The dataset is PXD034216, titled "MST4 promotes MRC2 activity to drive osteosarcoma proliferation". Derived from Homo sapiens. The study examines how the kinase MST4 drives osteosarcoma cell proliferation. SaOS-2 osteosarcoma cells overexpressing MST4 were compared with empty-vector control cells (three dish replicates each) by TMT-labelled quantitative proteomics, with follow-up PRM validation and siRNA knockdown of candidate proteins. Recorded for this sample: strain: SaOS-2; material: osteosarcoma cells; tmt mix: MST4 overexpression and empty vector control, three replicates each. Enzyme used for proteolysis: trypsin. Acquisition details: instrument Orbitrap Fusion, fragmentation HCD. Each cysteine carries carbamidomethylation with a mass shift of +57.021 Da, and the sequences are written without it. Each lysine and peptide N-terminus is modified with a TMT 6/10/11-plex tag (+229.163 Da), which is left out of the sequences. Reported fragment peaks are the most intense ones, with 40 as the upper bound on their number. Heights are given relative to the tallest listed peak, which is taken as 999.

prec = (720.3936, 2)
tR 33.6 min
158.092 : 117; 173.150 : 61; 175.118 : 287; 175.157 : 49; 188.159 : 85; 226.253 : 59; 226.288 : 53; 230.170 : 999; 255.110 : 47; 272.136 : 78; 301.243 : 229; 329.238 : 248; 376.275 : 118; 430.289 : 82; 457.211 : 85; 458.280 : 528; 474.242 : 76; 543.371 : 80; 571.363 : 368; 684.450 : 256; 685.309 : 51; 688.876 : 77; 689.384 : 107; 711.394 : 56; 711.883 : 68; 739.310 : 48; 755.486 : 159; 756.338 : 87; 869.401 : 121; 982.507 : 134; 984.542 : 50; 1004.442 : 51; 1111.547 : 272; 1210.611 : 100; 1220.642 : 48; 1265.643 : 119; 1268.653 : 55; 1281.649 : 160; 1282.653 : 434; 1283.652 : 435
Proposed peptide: VEIIAND(-h2o)QGNR, 60%; or VEILAND(-h2o)QGNR, 25%
Neutral mass: 1438.773 Da
Fragment assignments, taking the likeliest candidate: {"intact tag": 230.170, "b2": 458.280, "b3": 571.363, "y1": 175.118, "y10": 1111.547, "b4": 684.450, "b1": 329.238, "a1": 301.243, "b5": 755.486, "y9": 982.507, "y1-NH3": 158.092, "y7": 756.338, "y4-NH3": 457.211, "a2": 430.289, "a3": 543.371, "y2-NH3": 272.136, "y4": 474.242, "p-NH3^2": 711.883, "p-H2O^2": 711.394, "y7-NH3": 739.310}